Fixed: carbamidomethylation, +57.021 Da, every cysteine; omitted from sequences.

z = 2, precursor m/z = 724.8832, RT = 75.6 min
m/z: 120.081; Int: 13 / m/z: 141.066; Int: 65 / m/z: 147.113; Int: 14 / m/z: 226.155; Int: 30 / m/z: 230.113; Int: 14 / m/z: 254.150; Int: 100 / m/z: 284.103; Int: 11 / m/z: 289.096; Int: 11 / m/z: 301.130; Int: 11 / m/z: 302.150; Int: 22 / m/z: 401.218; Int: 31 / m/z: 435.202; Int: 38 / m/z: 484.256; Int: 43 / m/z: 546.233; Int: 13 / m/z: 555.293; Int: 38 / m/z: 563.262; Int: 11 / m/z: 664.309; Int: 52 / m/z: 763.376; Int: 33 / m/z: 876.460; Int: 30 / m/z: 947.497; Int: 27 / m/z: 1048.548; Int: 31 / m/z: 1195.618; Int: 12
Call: (+43.01)-PLFTALVTQCQK
Chance of being right: 0.99
Modifications: carbamylation on the N-terminus
Monoisotopic mass: 1447.7493 Da
Share of listed intensity explained: 93%
Bonds covered: 10 of 11
Annotation:
m/z: 120.081; Int: 13 [imm(F)] / m/z: 141.066; Int: 65 [b(1)] / m/z: 147.113; Int: 14 [y(1)] / m/z: 226.155; Int: 30 [a(2)] / m/z: 230.113; Int: 14 [int TQ] / m/z: 254.150; Int: 100 [b(2)] / m/z: 284.103; Int: 11 [?] / m/z: 289.096; Int: 11 [int QC] / m/z: 301.130; Int: 11 [?] / m/z: 302.150; Int: 22 [?] / m/z: 401.218; Int: 31 [b(3)] / m/z: 435.202; Int: 38 [y(3)] / m/z: 484.256; Int: 43 [b(4)-H2O] / m/z: 546.233; Int: 13 [y(4)-NH3] / m/z: 555.293; Int: 38 [b(5)-H2O] / m/z: 563.262; Int: 11 [y(4)] / m/z: 664.309; Int: 52 [y(5)] / m/z: 763.376; Int: 33 [y(6)] / m/z: 876.460; Int: 30 [y(7)] / m/z: 947.497; Int: 27 [y(8)] / m/z: 1048.548; Int: 31 [y(9)] / m/z: 1195.618; Int: 12 [y(10)]

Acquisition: Source organism: Homo sapiens. Conditions of this sample: clinical group: histologically normal; time: adult; material: CD4+ T cells; extract: basic reversed-phase peptide fractionation; method: basic reversed-phase fractionation, LTQ Orbitrap Elite; fraction: 03. Protease used: trypsin. Precursor fragmentation: HCD.